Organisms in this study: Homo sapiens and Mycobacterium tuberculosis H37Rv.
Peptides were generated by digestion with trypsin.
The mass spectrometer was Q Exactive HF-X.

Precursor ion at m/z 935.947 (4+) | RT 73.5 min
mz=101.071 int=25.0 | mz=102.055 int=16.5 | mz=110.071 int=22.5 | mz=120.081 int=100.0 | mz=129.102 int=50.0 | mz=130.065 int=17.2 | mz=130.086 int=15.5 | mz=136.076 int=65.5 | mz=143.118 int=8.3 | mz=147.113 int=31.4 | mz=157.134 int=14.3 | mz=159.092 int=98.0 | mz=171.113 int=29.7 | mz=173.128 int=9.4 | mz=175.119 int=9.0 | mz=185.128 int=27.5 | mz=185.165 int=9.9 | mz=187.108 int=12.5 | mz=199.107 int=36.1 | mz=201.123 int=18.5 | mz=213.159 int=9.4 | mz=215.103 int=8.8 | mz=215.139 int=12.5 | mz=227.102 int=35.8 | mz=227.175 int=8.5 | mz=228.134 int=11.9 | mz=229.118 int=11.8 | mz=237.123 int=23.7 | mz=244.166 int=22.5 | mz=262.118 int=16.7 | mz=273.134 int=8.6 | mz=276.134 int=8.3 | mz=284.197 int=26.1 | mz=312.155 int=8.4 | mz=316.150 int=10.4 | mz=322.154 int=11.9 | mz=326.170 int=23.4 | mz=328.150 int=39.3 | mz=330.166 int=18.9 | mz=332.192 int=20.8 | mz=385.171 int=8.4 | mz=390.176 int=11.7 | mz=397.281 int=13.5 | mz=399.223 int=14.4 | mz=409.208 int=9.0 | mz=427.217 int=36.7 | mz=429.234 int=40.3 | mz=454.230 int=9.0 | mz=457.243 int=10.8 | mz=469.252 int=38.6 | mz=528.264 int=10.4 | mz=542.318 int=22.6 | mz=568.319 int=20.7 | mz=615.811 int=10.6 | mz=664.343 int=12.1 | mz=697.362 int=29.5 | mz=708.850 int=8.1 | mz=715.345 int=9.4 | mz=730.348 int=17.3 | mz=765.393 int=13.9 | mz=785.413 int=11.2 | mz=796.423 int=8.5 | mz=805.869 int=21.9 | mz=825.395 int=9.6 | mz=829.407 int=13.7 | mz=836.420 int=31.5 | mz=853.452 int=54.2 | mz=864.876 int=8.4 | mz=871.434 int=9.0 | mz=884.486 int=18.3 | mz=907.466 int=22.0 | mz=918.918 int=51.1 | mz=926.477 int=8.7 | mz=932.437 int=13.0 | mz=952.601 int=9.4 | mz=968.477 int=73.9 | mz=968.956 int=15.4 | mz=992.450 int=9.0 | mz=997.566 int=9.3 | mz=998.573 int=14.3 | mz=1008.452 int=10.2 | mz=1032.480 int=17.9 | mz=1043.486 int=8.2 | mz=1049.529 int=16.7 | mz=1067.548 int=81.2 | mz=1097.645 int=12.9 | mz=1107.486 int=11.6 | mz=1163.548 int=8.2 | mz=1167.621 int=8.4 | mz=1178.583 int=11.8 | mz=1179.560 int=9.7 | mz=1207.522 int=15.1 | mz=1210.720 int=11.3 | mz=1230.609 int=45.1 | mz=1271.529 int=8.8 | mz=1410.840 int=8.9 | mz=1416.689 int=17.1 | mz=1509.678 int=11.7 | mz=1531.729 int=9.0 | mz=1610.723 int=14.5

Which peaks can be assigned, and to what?
147.113 is y1+; 332.192 is y3+; 469.252 is y4+; 568.319 is y5+; 697.362 is y6+; 796.423 is y7+; 853.452 is y8+; 968.477 is y9+; 1067.548 is y10+; 1230.609 is y11+; 615.811 is y11++; 1416.689 is y12+; 708.850 is y12++; 199.107 is b2+; 328.150 is b3+; 427.217 is b4+; 528.264 is b5+; 730.348 is b7+; 829.407 is b8+; 1610.723 is b15+; 805.869 is b15++; 918.918 is b17++; 1032.480 is b19++; 129.102 is y1-H2O+; 130.086 is y1-NH3+; 201.123 is y2-NH3+; 836.420 is y8-NH3+; 1049.529 is y10-H2O+; 409.208 is b4-H2O+; 171.113 is a2+; 399.223 is a4+; 187.108 is int(VS); 215.103 is int(VD); 227.102 is int(PE); 228.134 is int(VQ); 229.118 is int(EV); 262.118 is int(FN); 276.134 is int(QF); 312.155 is int(EVT-H2O); 326.170 is int(PEV); 330.166 is int(EVT); 390.176 is int(QFN); 454.230 is int(PEVQ); 101.071 is imm(Q); 102.055 is imm(E); 110.071 is imm(H); 120.081 is imm(F); 136.076 is imm(Y); 159.092 is imm(W)

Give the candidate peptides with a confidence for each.
TPEVTCVVVDVSHEDPEVQFNWYVDGVEVHNAK
Confidence: very strong